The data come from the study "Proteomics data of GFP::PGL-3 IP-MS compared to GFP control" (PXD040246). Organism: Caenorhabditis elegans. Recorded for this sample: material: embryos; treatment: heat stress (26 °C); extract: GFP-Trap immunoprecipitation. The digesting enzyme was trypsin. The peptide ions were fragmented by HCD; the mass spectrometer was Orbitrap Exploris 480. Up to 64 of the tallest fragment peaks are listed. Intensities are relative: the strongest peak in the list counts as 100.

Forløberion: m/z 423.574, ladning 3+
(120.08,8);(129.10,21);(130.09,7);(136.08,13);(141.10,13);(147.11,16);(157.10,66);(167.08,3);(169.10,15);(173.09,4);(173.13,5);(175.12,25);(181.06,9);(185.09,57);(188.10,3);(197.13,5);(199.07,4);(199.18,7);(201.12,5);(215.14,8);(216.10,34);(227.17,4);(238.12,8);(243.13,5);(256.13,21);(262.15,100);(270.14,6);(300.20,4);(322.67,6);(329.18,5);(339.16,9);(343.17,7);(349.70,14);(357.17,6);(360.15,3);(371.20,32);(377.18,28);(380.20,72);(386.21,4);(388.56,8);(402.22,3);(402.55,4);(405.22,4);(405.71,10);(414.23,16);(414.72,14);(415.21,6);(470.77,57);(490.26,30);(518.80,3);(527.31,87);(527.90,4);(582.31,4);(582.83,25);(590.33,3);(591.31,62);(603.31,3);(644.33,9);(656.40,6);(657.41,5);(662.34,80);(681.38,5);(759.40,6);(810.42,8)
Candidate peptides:
  SQIIEVGRPNR 0.99
PTMs: none
Elemental formula: C53H93N19O17
Calculated mass: 1267.6997 Da
Backbone bonds with an ion: 6 of 10
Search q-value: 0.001
Species: Caenorhabditis elegans
Observed mass: 1267.700 Da
Order not fixed by the main ion series: S1-Q2, V6-R8, P9-N10
Labelled peaks: y1 (175.12), a2 (188.10), b2-17 (199.07), b2 (216.10), b3 (329.18), y6^2 (349.70), y3 (386.21), y7-18^2 (405.22), y7-17^2 (405.71), y7^2 (414.23), y8^2 (470.77), y9-17^2 (518.80), y9^2 (527.31), y5-17 (582.31), y10-17^2 (582.83), y7-17 (810.42)